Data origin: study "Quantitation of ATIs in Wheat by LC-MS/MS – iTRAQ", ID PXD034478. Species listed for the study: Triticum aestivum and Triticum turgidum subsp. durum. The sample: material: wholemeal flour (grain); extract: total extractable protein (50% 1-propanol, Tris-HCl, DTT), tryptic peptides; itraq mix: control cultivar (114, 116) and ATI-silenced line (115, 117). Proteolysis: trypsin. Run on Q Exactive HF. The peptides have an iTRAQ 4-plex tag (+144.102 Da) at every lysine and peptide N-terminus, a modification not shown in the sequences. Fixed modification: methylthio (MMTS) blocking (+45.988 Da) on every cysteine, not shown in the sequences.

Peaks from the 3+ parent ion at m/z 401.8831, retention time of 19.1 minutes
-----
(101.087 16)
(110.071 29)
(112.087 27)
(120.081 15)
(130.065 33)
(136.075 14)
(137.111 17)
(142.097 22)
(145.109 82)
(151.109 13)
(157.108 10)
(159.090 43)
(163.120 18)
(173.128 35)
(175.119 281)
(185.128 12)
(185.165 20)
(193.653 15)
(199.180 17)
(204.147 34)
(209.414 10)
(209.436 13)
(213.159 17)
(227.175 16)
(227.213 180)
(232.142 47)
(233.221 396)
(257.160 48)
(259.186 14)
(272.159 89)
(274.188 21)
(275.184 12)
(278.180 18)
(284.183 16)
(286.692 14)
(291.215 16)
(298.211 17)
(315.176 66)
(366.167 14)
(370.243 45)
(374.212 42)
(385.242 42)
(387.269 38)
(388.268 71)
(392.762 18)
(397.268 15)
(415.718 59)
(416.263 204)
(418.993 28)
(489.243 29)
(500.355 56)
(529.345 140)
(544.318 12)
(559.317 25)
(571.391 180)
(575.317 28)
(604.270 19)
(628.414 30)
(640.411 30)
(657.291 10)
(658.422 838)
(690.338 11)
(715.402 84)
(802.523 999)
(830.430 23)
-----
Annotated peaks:
175.119: y1
374.212: y3
489.243: y4
604.270: y5
151.109: b1++
715.402: b4
830.430: b5
415.718: b5++
157.108: y1-H2O
397.268: b2-NH3
112.087: Imm-R-NH3
159.090: Imm-W
145.109: intact tag
Candidate: RLWDDAQR (prob. 90%)
PTMs: only the fixed ones; Precursor mass error: -0.3 ppm; Matched intensity: 15%; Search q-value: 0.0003; Order not fixed by the main ion series: L2-W3, A6-Q7